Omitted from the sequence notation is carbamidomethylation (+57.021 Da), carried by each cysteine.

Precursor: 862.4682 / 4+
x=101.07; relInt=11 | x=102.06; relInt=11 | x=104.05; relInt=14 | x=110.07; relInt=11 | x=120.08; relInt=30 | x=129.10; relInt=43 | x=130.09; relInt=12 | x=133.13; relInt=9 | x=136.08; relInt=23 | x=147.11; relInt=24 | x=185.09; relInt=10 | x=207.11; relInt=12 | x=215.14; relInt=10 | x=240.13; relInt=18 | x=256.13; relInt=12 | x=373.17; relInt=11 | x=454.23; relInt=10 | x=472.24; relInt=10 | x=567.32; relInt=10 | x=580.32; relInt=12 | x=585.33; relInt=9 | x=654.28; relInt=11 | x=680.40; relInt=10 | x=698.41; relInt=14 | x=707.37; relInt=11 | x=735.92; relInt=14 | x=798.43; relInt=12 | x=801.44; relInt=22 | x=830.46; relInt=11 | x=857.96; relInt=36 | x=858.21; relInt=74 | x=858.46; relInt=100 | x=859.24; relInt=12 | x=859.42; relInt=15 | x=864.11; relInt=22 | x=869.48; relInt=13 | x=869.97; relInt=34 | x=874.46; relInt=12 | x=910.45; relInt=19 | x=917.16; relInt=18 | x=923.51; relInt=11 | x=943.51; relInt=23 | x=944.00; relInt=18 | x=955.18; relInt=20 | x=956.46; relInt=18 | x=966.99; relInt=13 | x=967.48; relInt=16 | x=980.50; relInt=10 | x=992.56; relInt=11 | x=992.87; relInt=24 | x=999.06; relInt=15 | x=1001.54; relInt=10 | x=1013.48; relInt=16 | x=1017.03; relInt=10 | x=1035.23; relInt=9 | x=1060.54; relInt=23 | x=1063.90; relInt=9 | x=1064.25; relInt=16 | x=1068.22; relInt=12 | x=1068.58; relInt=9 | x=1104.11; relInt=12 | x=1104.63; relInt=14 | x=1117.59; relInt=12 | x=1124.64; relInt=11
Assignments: a1 at 102.06; Imm-M at 104.05; Imm-H at 110.07; Imm-F at 120.08; y1-H2O at 129.10; y1-NH3 at 130.09; y1 at 147.11; b2-H2O at 240.13; b3 at 373.17; b4-H2O at 454.23; b4 at 472.24; b5-H2O at 567.32; y16+++ at 580.32; b5 at 585.33; b6-H2O at 680.40; b6 at 698.41; y19+++ at 707.37; y14++ at 735.92; y15++ at 801.44; p-H2O++++ at 857.96; p-NH3++++ at 858.21; p-NH3++++ M+1 at 858.46; y16++ at 869.97; y24+++ at 874.46; y25+++ at 917.16; b8-H2O at 923.51; y17++ at 943.51; b17-NH3++ at 980.50; y27+++ at 992.56; y18++ at 1017.03; y19++ at 1060.54; y29+++ at 1063.90
ID: EKDVLIKDTTALSFFHMLNGAALRGEIETVK 90%
Mods: none; Chemical formula: C154H252N40O47S; Precursor mass error: +4.6 ppm; Matched intensity: 60%; Bonds covered: 13 of 30; Precursor neutral mass: 3445.844 Da

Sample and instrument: The sample derives from Homo sapiens. The sample: extract: whole proteome; method: triplex SILAC (light/medium/heavy), basic reversed-phase fractionation, Q Exactive; silac mix: light DMSO, medium lenalidomide 1 uM, heavy lenalidomide 10 uM; fraction: 08. Cleaved with trypsin. Fragmentation by HCD.